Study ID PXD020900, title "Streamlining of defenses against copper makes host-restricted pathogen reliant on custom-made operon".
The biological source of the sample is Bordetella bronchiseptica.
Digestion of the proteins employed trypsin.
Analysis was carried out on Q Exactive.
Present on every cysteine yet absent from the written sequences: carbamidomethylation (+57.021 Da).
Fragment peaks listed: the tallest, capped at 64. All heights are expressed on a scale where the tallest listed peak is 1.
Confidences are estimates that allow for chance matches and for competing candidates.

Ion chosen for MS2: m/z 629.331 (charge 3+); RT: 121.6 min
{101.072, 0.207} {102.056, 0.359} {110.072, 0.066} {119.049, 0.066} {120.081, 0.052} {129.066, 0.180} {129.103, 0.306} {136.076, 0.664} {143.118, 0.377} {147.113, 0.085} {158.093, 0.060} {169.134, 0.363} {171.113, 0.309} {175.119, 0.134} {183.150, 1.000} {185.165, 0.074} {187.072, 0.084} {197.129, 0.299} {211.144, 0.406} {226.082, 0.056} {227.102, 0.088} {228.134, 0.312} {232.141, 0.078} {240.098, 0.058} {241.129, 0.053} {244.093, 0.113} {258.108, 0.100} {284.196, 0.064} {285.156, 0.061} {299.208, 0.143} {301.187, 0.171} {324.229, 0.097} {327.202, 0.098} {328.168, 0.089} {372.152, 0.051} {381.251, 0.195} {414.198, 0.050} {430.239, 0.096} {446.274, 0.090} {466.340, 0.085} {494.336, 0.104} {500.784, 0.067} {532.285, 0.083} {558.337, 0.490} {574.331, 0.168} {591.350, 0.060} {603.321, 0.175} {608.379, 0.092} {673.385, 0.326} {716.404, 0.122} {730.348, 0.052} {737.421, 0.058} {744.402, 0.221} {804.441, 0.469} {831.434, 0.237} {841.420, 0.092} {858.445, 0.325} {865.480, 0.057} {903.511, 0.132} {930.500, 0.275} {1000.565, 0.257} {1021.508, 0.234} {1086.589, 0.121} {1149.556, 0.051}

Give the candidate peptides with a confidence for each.
- PILGLNEQYNADTRPGK [99%]

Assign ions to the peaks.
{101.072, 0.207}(immonium Q) {102.056, 0.359}(immonium E) {110.072, 0.066}(none) {119.049, 0.066}(none) {120.081, 0.052}(none) {129.066, 0.180}(none) {129.103, 0.306}(y1-18) {136.076, 0.664}(immonium Y) {143.118, 0.377}(none) {147.113, 0.085}(y1) {158.093, 0.060}(none) {169.134, 0.363}(none) {171.113, 0.309}(none) {175.119, 0.134}(none) {183.150, 1.000}(a2) {185.165, 0.074}(none) {187.072, 0.084}(none) {197.129, 0.299}(none) {211.144, 0.406}(b2) {226.082, 0.056}(none) {227.102, 0.088}(none) {228.134, 0.312}(none) {232.141, 0.078}(none) {240.098, 0.058}(none) {241.129, 0.053}(none) {244.093, 0.113}(none) {258.108, 0.100}(none) {284.196, 0.064}(int. ILG) {285.156, 0.061}(int. GLN) {299.208, 0.143}(none) {301.187, 0.171}(y3) {324.229, 0.097}(b3) {327.202, 0.098}(none) {328.168, 0.089}(none) {372.152, 0.051}(int. NEQ) {381.251, 0.195}(b4) {414.198, 0.050}(int. GLNE) {430.239, 0.096}(none) {446.274, 0.090}(none) {466.340, 0.085}(a5) {494.336, 0.104}(b5) {500.784, 0.067}(none) {532.285, 0.083}(none) {558.337, 0.490}(y5) {574.331, 0.168}(none) {591.350, 0.060}(b6-17) {603.321, 0.175}(none) {608.379, 0.092}(b6) {673.385, 0.326}(none) {716.404, 0.122}(none) {730.348, 0.052}(none) {737.421, 0.058}(b7) {744.402, 0.221}(y7) {804.441, 0.469}(none) {831.434, 0.237}(none) {841.420, 0.092}(y8-17) {858.445, 0.325}(y8) {865.480, 0.057}(b8) {903.511, 0.132}(none) {930.500, 0.275}(none) {1000.565, 0.257}(none) {1021.508, 0.234}(y9) {1086.589, 0.121}(none) {1149.556, 0.051}(none)

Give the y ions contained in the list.
y1, y3, y5, y7, y8 and y9.